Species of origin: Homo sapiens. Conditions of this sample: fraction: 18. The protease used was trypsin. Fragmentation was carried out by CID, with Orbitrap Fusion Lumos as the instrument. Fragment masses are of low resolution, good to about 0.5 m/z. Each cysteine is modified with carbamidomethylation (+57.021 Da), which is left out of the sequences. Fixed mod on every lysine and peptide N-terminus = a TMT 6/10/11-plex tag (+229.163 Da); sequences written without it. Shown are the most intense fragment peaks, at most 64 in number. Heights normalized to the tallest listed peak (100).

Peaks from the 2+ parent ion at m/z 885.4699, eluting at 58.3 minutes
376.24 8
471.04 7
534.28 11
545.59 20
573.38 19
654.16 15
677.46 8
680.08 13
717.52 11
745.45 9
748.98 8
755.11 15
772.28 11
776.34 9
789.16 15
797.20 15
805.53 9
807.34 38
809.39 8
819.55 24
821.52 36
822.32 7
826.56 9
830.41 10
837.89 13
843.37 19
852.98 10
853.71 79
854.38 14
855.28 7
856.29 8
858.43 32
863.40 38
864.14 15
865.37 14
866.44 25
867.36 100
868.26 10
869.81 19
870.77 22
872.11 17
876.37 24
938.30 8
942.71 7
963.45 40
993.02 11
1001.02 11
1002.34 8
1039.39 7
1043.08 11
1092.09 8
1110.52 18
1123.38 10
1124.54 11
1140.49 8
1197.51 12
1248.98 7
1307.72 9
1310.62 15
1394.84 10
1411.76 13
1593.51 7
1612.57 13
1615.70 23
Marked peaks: 963.45 = b7 | 807.34 = y5 | 876.37 = prec-H2O^2 | 573.38 = b3 | 1110.52 = y8 | 1310.62 = y10 | 1411.76 = y11 | 1197.51 = y9 | 534.28 = y3 | 1123.38 = b8 | 830.41 = b6-H2O | 1307.72 = b10 | 376.24 = y1
Assignment: ETLSTSDCLASK (0.99)
Molecular formula: C68[13C]8H130N16[15N]2O27S
Share of listed intensity explained: 21%
Bond coverage: 9 of 11
Protein match: Putative Polycomb group protein ASXL2 (ASXL2, Q76L83)
Protein positions: 1218-1229
Order not shown by the fragments: T5-D7